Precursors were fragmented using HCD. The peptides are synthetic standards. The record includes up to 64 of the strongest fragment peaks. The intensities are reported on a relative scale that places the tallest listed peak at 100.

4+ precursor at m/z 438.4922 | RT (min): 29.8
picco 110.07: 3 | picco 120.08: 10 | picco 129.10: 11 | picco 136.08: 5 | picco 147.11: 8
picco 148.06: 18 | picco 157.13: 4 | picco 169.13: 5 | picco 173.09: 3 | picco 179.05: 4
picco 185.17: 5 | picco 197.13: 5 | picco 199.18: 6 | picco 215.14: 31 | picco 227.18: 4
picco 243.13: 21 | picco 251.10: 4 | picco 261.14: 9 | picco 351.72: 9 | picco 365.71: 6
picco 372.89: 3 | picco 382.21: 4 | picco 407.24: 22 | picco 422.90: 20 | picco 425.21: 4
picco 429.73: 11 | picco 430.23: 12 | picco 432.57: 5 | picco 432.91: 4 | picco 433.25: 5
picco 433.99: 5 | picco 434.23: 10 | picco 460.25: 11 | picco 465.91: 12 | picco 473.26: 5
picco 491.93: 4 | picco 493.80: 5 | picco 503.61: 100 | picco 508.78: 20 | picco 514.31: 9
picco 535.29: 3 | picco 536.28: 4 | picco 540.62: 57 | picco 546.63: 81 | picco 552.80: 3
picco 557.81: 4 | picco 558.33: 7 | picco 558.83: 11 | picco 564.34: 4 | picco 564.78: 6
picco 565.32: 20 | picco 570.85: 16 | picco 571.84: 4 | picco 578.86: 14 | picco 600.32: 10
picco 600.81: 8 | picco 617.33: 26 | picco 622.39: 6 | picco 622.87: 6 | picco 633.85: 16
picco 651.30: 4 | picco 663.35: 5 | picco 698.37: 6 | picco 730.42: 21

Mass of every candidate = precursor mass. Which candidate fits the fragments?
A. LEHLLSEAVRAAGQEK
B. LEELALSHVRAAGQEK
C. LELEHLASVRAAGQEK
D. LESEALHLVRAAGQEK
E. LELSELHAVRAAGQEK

Choice C (LELEHLASVRAAGQEK). Matched b and y ions: 4 for A, 6 for B, 11 for C, 4 for D and 6 for E.

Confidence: secure
Peak annotations:
m/z 147.11: y1
m/z 473.26: y9^2+
m/z 508.78: y10^2+
m/z 565.32: y11^2+
m/z 633.85: y12^2+
m/z 422.90: y12^3+
m/z 698.37: y13^2+
m/z 465.91: y13^3+
m/z 503.61: y14^3+
m/z 546.63: y15^3+
m/z 243.13: b2
m/z 129.10: y1-18
m/z 215.14: a2
m/z 433.99: precursor-18^4+
m/z 110.07: imm H